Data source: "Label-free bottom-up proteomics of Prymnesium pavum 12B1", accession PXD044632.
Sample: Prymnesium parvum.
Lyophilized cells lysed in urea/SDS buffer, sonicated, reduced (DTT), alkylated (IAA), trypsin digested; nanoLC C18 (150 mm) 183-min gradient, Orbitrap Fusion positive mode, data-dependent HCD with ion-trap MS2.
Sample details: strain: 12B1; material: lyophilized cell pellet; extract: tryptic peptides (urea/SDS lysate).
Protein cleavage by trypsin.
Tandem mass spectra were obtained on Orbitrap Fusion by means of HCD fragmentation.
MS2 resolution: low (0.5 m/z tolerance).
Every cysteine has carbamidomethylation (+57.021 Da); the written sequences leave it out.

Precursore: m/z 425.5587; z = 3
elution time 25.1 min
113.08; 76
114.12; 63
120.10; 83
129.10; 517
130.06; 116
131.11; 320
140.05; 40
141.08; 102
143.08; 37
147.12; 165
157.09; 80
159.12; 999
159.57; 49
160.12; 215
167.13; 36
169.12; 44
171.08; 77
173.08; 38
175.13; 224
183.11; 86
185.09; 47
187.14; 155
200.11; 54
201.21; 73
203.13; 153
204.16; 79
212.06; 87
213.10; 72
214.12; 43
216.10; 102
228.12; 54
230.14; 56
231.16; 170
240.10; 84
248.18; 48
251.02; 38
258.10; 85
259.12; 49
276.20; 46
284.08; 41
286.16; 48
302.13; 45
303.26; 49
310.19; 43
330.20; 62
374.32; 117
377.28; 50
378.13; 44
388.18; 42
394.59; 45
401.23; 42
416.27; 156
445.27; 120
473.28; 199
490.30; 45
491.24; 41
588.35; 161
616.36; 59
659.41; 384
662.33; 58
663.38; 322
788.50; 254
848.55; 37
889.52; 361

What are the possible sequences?
ASAGVTEADVAKR [99%]

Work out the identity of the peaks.
131.11: a2; 141.08: b2-H2O; 157.09: y1-H2O; 159.12: b2; 175.13: y1; 212.06: b3-H2O; 230.14: b3; 303.26: y2; 374.32: y3; 445.27: y8^2; 473.28: y4; 588.35: y5; 616.36: b7; 659.41: y6; 788.50: y7; 889.52: y8

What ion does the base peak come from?
Peak m/z 159.12 -> b2: the first 2 residues (AS), charge 1+.